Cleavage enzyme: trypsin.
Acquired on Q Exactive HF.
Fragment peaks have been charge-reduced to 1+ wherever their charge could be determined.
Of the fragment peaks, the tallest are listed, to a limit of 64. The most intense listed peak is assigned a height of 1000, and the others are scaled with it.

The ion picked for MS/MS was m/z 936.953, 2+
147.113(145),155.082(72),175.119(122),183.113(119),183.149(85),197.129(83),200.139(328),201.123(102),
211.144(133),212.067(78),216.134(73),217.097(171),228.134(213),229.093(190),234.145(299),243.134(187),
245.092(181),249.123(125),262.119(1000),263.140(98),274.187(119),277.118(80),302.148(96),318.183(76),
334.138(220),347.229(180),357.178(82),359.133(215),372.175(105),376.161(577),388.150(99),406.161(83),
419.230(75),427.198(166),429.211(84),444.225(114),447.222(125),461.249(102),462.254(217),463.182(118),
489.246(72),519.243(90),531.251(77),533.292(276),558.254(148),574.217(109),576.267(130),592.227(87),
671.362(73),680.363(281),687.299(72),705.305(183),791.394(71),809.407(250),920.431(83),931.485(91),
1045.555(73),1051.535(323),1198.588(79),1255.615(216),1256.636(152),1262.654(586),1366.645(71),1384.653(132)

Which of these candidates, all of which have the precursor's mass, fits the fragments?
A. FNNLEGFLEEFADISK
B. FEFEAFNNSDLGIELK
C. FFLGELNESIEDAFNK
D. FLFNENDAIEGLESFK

A = FNNLEGFLEEFADISK. Matched fragment ions of the b and y series: 14 for A, 2 for B, 1 for C and 3 for D.

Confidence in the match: high, 99%
Ions assigned:
* 262.119 = b2
* 376.161 = b3
* 200.139 = internal-NL-CO
* 1051.535 = y9
* 234.145 = y2
* 680.363 = y6
* 533.292 = y5
* 809.407 = y7
* 334.138 = internal-EGF
* 462.254 = y4
* 1255.615 = y11
* 359.133 = b3-NH3
* 228.134 = internal-NL
* 229.093 = internal-NN
* 243.134 = internal-LE
* 245.092 = b2-NH3
* 347.229 = y3
* 147.113 = y1
* 1384.653 = y12
* 447.222 = internal-LEGF
* 249.123 = internal-EF-CO
* 183.113 = internal-IS-H2O
* 463.182 = internal-EFAD
* 372.175 = internal-LEE
* 201.123 = internal-IS
* 461.249 = a4
* 388.150 = internal-EEF-H2O
* 519.243 = internal-FLEE
* 406.161 = internal-EEF
* 920.431 = y8-H2O
* 357.178 = internal-NLE
* 277.118 = internal-EF
* 1198.588 = y10
* 318.183 = internal-GFL
* 216.134 = y2-H2O
* 489.246 = b4
* 1366.645 = y12-H2O
* 791.394 = y7-H2O